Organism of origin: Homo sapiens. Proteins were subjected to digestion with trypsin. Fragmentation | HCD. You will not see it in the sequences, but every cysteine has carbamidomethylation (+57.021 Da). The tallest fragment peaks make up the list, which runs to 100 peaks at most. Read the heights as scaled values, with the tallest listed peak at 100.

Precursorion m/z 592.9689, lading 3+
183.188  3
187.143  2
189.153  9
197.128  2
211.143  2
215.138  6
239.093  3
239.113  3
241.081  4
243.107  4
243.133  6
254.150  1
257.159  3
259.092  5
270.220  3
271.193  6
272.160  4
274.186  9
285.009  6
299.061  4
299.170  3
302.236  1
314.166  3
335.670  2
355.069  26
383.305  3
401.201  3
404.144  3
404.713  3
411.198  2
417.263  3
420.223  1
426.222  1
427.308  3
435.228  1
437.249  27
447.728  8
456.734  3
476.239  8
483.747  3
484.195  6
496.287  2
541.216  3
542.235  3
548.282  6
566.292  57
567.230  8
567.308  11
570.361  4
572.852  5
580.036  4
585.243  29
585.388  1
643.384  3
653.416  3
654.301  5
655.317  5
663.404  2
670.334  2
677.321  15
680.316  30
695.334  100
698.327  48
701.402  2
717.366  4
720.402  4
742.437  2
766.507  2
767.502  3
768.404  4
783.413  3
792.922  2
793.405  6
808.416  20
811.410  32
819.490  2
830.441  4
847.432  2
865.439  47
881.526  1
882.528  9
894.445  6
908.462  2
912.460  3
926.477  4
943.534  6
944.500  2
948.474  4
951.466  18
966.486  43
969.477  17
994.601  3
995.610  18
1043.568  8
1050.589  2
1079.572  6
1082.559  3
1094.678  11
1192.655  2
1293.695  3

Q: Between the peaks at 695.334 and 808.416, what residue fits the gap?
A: Observed difference: 113.082. Matching residue: leucine or isoleucine (L/I). Residue mass: 113.084.

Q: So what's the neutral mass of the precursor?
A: That works out to 1775.885 Da: (m/z − 1.00728) × 3.

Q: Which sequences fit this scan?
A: (+43.01)-MATHTLITGLEEYVR (99%)

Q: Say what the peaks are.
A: {"274.186": "y2 +VR", "437.249": "y3 +Y", "566.292": "y4 +E", "695.334": "y5 +E", "808.416": "y6 +L", "404.713": "y6++", "865.439": "y7 +G", "966.486": "y8 +T", "483.747": "y8++", "1079.572": "y9 +I", "1192.655": "y10 +L", "1293.695": "y11 +T", "484.195": "b4", "585.243": "b5 +T", "698.327": "b6 +L", "811.410": "b7 +I", "912.460": "b8 +T", "456.734": "b8++", "969.477": "b9 +G", "1082.559": "b10 +L", "257.159": "y2-NH3", "420.223": "y3-NH3", "548.282": "y4-H2O", "677.321": "y5-H2O", "847.432": "y7-H2O", "948.474": "y8-H2O", "792.922": "y14-H2O++", "567.230": "b5-H2O", "680.316": "b6-H2O", "793.405": "b7-H2O", "894.445": "b8-H2O", "447.728": "b8-H2O++", "951.466": "b9-H2O", "476.239": "b9-H2O++", "670.334": "a6", "783.413": "a7", "187.143": "int(TL-CO)", "197.128": "int(TL-H2O)", "215.138": "int(TL)", "239.113": "int(TH)", "241.081": "int(EE-H2O)", "243.133": "int(LE)", "254.150": "int(ITG-H2O)", "259.092": "int(EE)", "272.160": "int(ITG)", "401.201": "int(TGLE)", "411.198": "int(ATHT)"}

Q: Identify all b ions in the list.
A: b4, b5, b6, b7, b8, b9 and b10.

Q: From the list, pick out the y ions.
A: y2, y3, y4, y5, y6, y7, y8, y9, y10 and y11.

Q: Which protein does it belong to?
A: Large proline-rich protein BAG6 (BAG6, P46379), residues 806 to 820.

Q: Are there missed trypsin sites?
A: No, none.